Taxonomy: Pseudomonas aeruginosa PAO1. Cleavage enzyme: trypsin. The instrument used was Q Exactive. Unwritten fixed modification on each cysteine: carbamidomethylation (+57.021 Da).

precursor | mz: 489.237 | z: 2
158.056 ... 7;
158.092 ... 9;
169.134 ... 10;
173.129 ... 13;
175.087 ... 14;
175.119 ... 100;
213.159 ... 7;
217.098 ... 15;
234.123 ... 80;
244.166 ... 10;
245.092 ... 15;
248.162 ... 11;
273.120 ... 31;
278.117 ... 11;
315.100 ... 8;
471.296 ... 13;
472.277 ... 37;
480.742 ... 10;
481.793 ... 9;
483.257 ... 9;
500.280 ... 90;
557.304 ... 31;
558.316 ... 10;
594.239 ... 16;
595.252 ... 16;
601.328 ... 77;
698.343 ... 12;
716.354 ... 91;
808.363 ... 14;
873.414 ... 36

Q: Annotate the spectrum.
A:
y1 175.119
y4 500.280
y5 601.328
y6 716.354
y1-NH3 158.092
y4-NH3 483.257
y6-H2O 698.343
b2-NH3 245.092
a2 234.123

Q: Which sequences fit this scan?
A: NFDTPVER
Posterior probability: 0.99

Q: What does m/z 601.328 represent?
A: The ion at m/z 601.328 is y5, corresponding to the last 5 residues (TPVER), charge 1+.

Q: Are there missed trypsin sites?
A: Count: 0.

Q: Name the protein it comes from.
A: Dihydroorotate dehydrogenase (quinone) (pyrD, Q9HZF8), residues 142 to 149.

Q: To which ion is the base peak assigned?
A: Assignment for m/z 175.119: y1, i.e. the last residue (R), charge 1+.